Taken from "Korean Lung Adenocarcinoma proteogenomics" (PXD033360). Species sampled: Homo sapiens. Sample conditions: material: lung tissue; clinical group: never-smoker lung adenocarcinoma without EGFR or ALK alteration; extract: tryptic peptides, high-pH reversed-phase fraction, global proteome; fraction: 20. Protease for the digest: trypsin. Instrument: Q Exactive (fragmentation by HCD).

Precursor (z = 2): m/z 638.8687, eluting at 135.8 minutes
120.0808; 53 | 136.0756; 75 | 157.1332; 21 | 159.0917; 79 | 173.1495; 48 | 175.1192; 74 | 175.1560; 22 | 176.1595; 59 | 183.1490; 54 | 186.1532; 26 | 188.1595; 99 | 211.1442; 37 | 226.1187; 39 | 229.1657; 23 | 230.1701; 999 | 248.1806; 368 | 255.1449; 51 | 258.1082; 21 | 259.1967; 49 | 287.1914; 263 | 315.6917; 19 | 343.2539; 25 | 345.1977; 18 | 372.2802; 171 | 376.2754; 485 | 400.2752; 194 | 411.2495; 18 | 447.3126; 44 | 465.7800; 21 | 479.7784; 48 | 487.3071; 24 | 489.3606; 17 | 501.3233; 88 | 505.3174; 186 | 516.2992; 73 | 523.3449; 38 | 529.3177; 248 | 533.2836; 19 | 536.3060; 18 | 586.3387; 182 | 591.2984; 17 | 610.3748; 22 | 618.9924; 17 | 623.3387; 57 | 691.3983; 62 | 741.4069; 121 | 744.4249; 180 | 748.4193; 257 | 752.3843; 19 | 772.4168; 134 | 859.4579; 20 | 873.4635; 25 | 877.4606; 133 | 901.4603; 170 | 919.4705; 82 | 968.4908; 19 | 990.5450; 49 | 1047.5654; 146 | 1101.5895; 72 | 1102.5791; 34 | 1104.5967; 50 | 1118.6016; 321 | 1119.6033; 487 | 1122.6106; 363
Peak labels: 376.2754 (y1), 505.3174 (y2), 691.3983 (y3), 748.4193 (y4), 877.4606 (y5), 990.5450 (y6), 287.1914 (b1), 400.2752 (b2), 529.3177 (b3), 586.3387 (b4), 772.4168 (b5), 901.4603 (b6), 487.3071 (y2-18), 859.4579 (y5-18), 259.1967 (a1), 372.2802 (a2), 501.3233 (a3), 744.4249 (a5), 873.4635 (a6), 159.0917 (immonium W), 230.1701 (whole tag)
Suggested sequence: [TMT6plex]-GLEGWEK[TMT6plex] (prob. 0.99)
PTMs: a TMT 6/10/11-plex tag on the N-terminus and a TMT 6/10/11-plex tag on K7
Elemental formula: C53[13C]8H95N11[15N]2O16
Calculated monoisotopic mass: 1275.7229 Da
Matched intensity: 55%
Bonds covered: 6 of 6
Protein: Adenylosuccinate synthetase isozyme 2 (ADSS2, P30520)
Precursor neutral mass: 1275.723 Da
Order taken from the database: none